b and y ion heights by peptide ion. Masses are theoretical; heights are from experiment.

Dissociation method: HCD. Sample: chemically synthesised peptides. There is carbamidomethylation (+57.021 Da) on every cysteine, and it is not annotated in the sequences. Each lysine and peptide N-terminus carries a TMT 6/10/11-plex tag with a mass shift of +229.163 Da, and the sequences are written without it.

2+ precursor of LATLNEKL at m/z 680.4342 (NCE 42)
343.254 (999) <b(1)> / 414.291 (679) <b(2)> / 489.360 (430) <y(2)> / 515.339 (559) <b(3)> / 618.402 (170) <y(3)> / 628.423 (230) <b(4)> / 732.445 (230) <y(4)> / 742.466 (160) <b(5)> /
845.529 (150) <y(5)> / 871.509 (220) <b(6)> / 946.577 (70) <y(6)> / 1017.614 (120) <y(7)>

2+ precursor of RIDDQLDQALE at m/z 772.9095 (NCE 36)
148.060 (90) <y(1)> / 261.145 (130) <y(2)> / 386.271 (60) <b(1)> / 429.238 (110) <b(5)^2> / 485.780 (80) <b(6)^2> / 543.293 (999) <b(7)^2> / 607.322 (779) <b(8)^2> / 614.382 (130) <b(3)> /
642.841 (390) <b(9)^2> / 688.351 (10) <y(6)> / 699.383 (40) <b(10)^2> / 729.409 (240) <b(4)> / 857.468 (60) <b(5)> / 970.552 (20) <b(6)> / 1085.579 (180) <b(7)> / 1213.637 (70) <b(8)> /
1284.675 (40) <b(9)>

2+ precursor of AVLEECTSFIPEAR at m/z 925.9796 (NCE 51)
175.119 (400) <y(1)> / 246.156 (370) <y(2)> / 301.207 (999) <b(1)> / 375.199 (10) <y(3)> / 400.276 (549) <b(2)> / 472.251 (90) <y(4)> / 513.360 (290) <b(3)> / 585.336 (10) <y(5)> /
642.402 (260) <b(4)> / 771.445 (100) <b(5)> / 931.476 (20) <b(6)>

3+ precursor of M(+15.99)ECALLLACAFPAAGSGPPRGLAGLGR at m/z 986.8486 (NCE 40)
175.119 (661) <y(1)> / 232.140 (162) <y(2)> / 345.224 (44) <y(3)> / 377.206 (118) <b(1)> / 402.246 (176) <y(4)> / 448.775 (15) <y(9)^2> / 473.283 (162) <y(5)> / 497.301 (309) <y(10)^2> /
506.248 (73) <b(2)> / 525.812 (191) <y(11)^2> / 569.328 (118) <y(12)^2> / 586.367 (103) <y(6)> / 597.839 (147) <y(13)^2> / 633.357 (132) <y(14)^2> / 643.389 (514) <y(7)> / 666.279 (118) <b(3)> /
668.876 (44) <y(15)^2> / 717.402 (999) <y(16)^2> / 737.316 (485) <b(4)> / 790.936 (338) <y(17)^2> / 826.455 (323) <y(18)^2> / 850.400 (896) <b(5)> / 906.470 (397) <y(19)^2> / 941.989 (764) <y(20)^2> /
963.484 (720) <b(6)> / 993.595 (88) <y(10)> / 998.531 (632) <y(21)^2> / 1050.617 (88) <y(11)> / 1055.073 (573) <y(22)^2> / 1076.568 (162) <b(7)> / 1111.615 (397) <y(23)^2> / 1137.649 (44) <y(12)> /
1147.134 (397) <y(24)^2> / 1147.605 (485) <b(8)> / 1194.670 (118) <y(13)> / 1227.149 (411) <y(25)^2> / 1243.631 (235) <b(22)^2> / 1265.707 (88) <y(14)> / 1291.670 (279) <y(26)^2> / 1307.636 (29) <b(9)> /
1336.744 (44) <y(15)> / 1433.797 (397) <y(16)>

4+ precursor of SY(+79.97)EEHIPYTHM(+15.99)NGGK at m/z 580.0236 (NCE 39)
317.202 (20) <b(1)> / 376.276 (90) <y(1)> / 433.297 (120) <y(2)> / 444.732 (90) <y(6)^2> / 478.192 (999) <b(5)^2> / 490.319 (270) <y(3)> / 495.255 (110) <y(7)^2> / 522.899 (10) <b(10)^3> /
534.734 (160) <b(6)^2> / 576.787 (50) <y(8)^2> / 583.260 (30) <b(7)^2> / 604.362 (360) <y(4)> / 625.313 (310) <y(9)^2> / 664.792 (30) <b(8)^2> / 681.856 (20) <y(10)^2> / 689.274 (150) <b(3)> /
751.397 (70) <y(5)> / 818.317 (440) <b(4)> / 955.376 (130) <b(5)> / 1068.460 (70) <b(6)>